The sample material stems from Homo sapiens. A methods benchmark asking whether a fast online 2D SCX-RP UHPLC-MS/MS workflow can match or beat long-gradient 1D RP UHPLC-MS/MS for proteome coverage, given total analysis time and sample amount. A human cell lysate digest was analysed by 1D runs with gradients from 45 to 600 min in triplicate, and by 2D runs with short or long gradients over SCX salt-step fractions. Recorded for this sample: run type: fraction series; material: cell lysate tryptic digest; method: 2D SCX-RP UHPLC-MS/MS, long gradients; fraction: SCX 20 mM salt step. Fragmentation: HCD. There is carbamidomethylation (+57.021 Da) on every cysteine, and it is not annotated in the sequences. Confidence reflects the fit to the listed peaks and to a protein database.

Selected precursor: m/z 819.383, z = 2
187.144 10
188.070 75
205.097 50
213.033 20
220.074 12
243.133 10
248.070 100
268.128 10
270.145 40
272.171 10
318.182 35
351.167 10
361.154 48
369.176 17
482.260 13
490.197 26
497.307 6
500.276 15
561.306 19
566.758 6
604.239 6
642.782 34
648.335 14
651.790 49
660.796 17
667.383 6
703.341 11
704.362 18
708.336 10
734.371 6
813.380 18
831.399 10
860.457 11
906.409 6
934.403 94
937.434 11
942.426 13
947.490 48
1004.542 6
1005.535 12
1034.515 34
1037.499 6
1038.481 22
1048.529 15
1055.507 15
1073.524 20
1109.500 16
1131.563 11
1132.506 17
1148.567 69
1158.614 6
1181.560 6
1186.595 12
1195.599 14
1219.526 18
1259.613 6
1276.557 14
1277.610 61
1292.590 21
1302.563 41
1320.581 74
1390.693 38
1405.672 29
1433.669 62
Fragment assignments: {"y1": 205.097, "a2": 220.074, "int. LE": 243.133, "b2": 248.070, "y2": 318.182, "b3": 361.154, "b4": 490.197, "b10 2+": 566.758, "b5": 604.239, "b12-H2O 2+": 651.790, "b12 2+": 660.796, "y6": 704.362, "b13-H2O 2+": 708.336, "y7": 860.457, "a8": 906.409, "b8": 934.403, "y8": 947.490, "y9": 1034.515, "b10": 1132.506, "y10": 1148.567, "b11": 1219.526, "y11-H2O": 1259.613, "y11": 1277.610, "a12": 1292.590, "b12-H2O": 1302.563, "b12": 1320.581, "y12": 1390.693, "a13": 1405.672, "b13": 1433.669}
Shortlist:
  SCLENSSRPTSTIW (near certain)
Elemental formula: C68H108N20O25S; Matched intensity: 65%; Backbone bonds with an ion: 11 of 13; Protein: DNA-directed RNA polymerase II subunit RPB2 (POLR2B, P30876); Position in protein: 223-236; Protein's organism: Homo sapiens; Order not shown by the fragments: S1-C2, P9-T10